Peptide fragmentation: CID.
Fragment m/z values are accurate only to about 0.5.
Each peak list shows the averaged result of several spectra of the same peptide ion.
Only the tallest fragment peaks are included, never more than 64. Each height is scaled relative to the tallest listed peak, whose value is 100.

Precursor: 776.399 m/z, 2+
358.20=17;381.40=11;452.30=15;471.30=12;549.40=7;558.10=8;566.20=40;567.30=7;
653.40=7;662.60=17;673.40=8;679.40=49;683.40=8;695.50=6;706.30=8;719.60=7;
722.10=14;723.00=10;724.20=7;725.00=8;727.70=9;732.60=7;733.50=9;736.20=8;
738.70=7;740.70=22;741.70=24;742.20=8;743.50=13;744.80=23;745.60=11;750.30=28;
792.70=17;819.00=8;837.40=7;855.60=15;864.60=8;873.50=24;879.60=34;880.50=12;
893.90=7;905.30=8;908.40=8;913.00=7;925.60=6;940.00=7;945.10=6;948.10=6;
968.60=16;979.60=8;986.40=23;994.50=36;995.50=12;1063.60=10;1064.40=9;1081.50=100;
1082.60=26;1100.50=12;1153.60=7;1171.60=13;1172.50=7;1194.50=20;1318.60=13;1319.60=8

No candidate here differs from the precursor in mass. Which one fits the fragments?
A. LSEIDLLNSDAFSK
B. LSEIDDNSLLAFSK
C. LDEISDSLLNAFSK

Result: C, LDEISDSLLNAFSK.

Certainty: 99%
Peak labels:
381.40 → y3
452.30 → y4
566.20 → y5
679.40 → y6
792.70 → y7
879.60 → y8
994.50 → y9
1081.50 → y10
1194.50 → y11
662.60 → y12^2
358.20 → b3
471.30 → b4
558.10 → b5
673.40 → b6
873.50 → b8
986.40 → b9
1100.50 → b10
1171.60 → b11
1318.60 → b12
549.40 → y5-NH3
1063.60 → y10-H2O
653.40 → y12-H2O^2
742.20 → b7-H2O
968.60 → b9-H2O
1153.60 → b11-H2O
567.30 → y5 13C
880.50 → y8 13C
995.50 → y9 13C
1172.50 → b11 13C
1319.60 → b12 13C